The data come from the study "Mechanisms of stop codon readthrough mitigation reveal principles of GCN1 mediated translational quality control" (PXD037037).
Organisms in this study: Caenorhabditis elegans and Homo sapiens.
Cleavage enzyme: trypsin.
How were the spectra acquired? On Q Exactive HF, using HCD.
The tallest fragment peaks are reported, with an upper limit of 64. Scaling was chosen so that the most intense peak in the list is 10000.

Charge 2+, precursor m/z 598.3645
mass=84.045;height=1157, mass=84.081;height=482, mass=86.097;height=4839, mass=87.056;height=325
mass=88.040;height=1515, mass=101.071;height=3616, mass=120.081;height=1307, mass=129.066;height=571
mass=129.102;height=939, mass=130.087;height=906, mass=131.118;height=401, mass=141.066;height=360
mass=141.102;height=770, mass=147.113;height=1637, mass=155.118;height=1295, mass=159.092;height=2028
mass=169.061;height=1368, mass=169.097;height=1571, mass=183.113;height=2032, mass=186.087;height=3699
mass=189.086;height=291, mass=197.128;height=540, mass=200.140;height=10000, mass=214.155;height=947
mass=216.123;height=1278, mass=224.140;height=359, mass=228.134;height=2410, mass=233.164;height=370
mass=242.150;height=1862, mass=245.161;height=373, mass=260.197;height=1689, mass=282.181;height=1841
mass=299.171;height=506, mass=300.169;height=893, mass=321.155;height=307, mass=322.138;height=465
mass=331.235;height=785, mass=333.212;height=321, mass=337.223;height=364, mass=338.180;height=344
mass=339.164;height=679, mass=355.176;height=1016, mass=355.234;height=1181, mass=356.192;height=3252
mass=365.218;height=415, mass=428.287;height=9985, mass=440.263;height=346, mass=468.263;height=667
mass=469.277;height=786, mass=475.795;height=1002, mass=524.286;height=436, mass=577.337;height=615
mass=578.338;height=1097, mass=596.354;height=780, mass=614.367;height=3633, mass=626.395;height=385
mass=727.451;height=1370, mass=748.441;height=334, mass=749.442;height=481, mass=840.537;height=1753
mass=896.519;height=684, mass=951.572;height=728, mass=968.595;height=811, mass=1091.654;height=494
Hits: {"NLQLIWPALK": "99%"}
PTMs: none
Formula: C58H94N14O13
Calculated mass: 1194.7125 Da
Share of listed intensity explained: 73%
Backbone bonds with an ion: 8 of 9
Measured neutral mass: 1194.714 Da
Order not shown by the fragments: N1-L2
Marked peaks:
y1	147.113
y2	260.197
y3	331.235
y4	428.287
y5	614.367
y6	727.451
y7	840.537
y8	968.595
b2	228.134
b3	356.192
b4	469.277
y1-H2O	129.102
y1-NH3	130.087
y5-NH3++	299.171
y8-NH3	951.572
b3-H2O	338.180
b3-NH3	339.164
a1	87.056
a2	200.140
int. PA-CO	141.102
int. PA	169.097
int. LQ-CO	214.155
int. LQ	242.150
int. PAL	282.181
int. IW	300.169
int. WPA	355.176
int. LQL	355.234
int. IWPA	468.263
Q-NH3 immonium	84.045
K-NH3 immonium	84.081
L/I immonium	86.097
Q immonium	101.071
W immonium	159.092